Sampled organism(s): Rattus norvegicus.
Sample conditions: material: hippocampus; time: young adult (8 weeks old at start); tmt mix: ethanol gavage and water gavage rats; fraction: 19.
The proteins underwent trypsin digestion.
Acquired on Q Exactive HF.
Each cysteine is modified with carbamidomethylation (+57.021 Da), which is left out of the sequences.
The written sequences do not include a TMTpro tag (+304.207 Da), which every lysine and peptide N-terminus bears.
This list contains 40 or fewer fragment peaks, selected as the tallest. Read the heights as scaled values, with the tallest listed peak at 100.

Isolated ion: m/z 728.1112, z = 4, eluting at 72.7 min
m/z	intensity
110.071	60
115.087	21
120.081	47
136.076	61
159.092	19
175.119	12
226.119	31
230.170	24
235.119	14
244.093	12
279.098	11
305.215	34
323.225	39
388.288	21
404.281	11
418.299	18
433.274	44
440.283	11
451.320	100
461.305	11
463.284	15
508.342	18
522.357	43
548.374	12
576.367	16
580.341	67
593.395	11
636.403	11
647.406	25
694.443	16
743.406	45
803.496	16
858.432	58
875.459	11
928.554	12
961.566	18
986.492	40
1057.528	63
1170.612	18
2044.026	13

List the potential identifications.
QFYDQALQQAVM(+15.99)DDDANNAK - 99%

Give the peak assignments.
451.32 = y1, 580.34 = b2, 1057.53 = b6, 136.08 = immonium Y, 858.43 = b4, 120.08 = immonium F, 743.41 = b3, 433.27 = b1, 522.36 = y2, 986.49 = b5, 305.22 = intact tag, 1170.61 = b7, 244.09 = internal DQ, 279.10 = internal YD, 636.40 = y3

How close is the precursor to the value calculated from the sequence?
The mass error is 0.0 ppm, as the calculated m/z is 728.1112.

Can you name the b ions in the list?
b1, b2, b3, b4, b5, b6 and b7.

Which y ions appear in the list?
y1, y2 and y3.